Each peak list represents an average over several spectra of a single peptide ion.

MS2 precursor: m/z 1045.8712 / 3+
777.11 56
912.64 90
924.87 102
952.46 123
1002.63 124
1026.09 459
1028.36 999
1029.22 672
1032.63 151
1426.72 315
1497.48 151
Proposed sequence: (+28.03)-VRGVAMNPVEHPHGGGNHQHIGHASTVRR
How sure: low
Identified fragments: b9 952.46, y19²⁺ 1028.36, y27²⁺ 1426.72

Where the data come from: The sample originates from Arabidopsis thaliana. Fragmentation: CID. MS2 resolution: low (0.5 m/z tolerance).